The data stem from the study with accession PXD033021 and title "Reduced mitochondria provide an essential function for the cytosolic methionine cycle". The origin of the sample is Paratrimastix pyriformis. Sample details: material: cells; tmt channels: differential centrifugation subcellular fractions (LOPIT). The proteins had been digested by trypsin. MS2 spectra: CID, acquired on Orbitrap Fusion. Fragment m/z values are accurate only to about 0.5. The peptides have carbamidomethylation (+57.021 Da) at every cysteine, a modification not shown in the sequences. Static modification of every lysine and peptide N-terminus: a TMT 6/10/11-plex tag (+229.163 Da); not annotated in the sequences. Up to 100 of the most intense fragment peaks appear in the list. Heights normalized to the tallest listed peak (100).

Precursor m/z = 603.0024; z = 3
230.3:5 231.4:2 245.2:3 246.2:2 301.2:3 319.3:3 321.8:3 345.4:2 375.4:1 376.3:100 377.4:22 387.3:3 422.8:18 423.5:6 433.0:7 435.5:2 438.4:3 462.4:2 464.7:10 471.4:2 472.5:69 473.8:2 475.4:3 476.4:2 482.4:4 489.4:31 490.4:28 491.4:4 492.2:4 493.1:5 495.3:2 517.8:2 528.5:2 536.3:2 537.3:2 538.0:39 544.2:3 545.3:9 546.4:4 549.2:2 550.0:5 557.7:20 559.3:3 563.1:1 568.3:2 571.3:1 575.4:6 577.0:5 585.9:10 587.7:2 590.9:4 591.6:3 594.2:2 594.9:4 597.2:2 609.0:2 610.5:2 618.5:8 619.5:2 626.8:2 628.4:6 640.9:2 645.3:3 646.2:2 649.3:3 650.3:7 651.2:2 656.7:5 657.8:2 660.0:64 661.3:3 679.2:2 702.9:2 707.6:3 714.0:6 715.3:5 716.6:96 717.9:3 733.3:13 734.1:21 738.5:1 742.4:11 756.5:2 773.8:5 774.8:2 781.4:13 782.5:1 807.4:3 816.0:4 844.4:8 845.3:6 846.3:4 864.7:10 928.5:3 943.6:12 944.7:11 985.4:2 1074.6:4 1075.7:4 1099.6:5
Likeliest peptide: APFPMAVMDQ[Deamidated]LK
Match probability: 99%
Mods: deamidation on Q10; Error: +1.6 ppm; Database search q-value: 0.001; Species: Paratrimastix pyriformis; Precursor neutral mass: 1805.985 Da
Interpreted peaks: 376.3 [y1] | 489.4 [y2] | 618.5 [y3] | 733.3 [y4] | 864.7 [y5] | 482.4 [y6^2] | 517.8 [y7^2] | 301.2 [b1] | 545.3 [b3] | 844.4 [b6] | 422.8 [b6^2] | 943.6 [b7] | 472.5 [b7^2] | 1074.6 [b8] | 538.0 [b8^2] | 660.0 [b10^2] | 716.6 [b11^2] | 377.4 [y1+i] | 546.4 [b3+i] | 619.5 [y3+i]